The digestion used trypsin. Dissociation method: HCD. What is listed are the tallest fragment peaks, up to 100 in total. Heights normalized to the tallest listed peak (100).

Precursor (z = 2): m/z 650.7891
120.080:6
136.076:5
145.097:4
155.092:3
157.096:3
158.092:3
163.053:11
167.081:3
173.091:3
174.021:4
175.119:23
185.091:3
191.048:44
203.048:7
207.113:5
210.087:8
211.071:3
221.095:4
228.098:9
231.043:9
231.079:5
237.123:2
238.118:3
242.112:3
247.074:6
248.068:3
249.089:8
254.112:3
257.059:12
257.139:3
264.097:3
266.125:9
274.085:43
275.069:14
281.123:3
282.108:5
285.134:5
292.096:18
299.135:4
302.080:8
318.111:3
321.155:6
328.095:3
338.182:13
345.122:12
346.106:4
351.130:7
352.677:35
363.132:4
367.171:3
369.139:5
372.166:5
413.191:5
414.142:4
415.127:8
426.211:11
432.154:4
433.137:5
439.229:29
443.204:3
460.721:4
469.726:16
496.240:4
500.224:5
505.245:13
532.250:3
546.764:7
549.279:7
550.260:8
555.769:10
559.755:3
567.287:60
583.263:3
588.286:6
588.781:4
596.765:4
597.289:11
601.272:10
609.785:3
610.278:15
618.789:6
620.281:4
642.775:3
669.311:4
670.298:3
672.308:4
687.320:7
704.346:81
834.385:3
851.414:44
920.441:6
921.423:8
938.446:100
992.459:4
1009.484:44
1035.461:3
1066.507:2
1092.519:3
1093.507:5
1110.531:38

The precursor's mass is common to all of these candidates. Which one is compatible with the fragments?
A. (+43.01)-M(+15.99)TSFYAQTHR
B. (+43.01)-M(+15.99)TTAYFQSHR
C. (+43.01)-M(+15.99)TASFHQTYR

C, (+43.01)-M(+15.99)TASFHQTYR.

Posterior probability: 0.99
Peak assignments: 938.446 is y7, 704.346 is y5, 567.287 is y4, 851.414 is y6, 191.048 is b1, 1009.484 is y8, 274.085 is b2-H2O, 1110.531 is y9, 352.677 is y5^2, 439.229 is y3, 175.119 is y1, 292.096 is b2, 469.726 is y7^2, 338.182 is y2, 505.245 is y8^2, 345.122 is b3-H2O, 426.211 is y6^2, 163.053 is a1, 555.769 is y9^2, 266.125 is int(HQ), 228.098 is b2-CH4SO, 921.423 is y7-NH3, 550.260 is y4-NH3, 546.764 is y9-H2O^2, 687.320 is y5-NH3, 549.279 is y4-H2O, 321.155 is y2-NH3, 920.441 is y7-H2O, 618.789 is precursor-CH4SO^2, 120.080 is imm F, 1093.507 is y9-NH3, 285.134 is int(FH), 372.166 is int(SFH), 136.076 is imm Y, 500.224 is int(SFHQ), 413.191 is int(FHQ), 432.154 is b4-H2O, 460.721 is y7-H2O^2, 363.132 is b3, 145.097 is int(TA-CO), 992.459 is y8-NH3, 299.135 is b3-CH4SO, 496.240 is y8-H2O^2, 264.097 is a2, 1092.519 is y9-H2O, 834.385 is y6-NH3, 367.171 is int(HQT), 173.091 is int(TA), 443.204 is int(ASFH), 158.092 is y1-NH3, 257.139 is int(FH-CO)